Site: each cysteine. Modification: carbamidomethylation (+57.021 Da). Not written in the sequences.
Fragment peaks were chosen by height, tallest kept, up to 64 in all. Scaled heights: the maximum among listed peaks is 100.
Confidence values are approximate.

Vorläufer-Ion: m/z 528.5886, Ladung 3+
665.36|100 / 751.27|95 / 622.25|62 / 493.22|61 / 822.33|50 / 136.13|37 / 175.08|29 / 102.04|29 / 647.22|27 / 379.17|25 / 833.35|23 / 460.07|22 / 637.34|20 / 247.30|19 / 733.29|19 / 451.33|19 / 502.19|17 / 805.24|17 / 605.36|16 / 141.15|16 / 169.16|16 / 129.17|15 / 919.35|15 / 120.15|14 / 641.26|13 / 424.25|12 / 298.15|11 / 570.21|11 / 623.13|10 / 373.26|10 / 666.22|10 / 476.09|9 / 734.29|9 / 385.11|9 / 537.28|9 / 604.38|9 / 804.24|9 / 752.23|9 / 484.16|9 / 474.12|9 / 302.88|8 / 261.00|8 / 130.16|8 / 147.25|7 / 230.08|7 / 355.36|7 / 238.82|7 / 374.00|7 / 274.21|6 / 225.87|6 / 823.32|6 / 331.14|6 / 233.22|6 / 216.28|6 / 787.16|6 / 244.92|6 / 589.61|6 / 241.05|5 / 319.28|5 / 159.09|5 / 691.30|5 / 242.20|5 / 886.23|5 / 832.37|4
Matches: {"KLMEYPAEENGFR": 0.99}
Mods: none; Chemical formula: C70H106N18O22S; Mass error: -0.6 ppm; Share of listed intensity explained: 67%; Bonds covered: 8 of 12
Ion assignments:
y1 175.08
y3 379.17
y4 493.22
y4++ 247.30
y5 622.25
y6 751.27
y7 822.33
y8 919.35
y8++ 460.07
b4 502.19
b5 665.36
b7 833.35
y6-H2O 733.29
y8-H2O++ 451.33
b4-H2O 484.16
b5-H2O 647.22
b9-H2O++ 537.28
a5 637.34
imm. F 120.15
imm. Y 136.13
y5 isotope 623.13
b5 isotope 666.22
y6-H2O isotope 734.29
y6 isotope 752.23
y7 isotope 823.32

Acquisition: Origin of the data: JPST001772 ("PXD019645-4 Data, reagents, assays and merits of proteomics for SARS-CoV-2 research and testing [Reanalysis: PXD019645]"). enzyme=trypsin. The peptides were measured on Orbitrap Fusion Lumos. The fragment scans are low resolution (about ±0.5 m/z).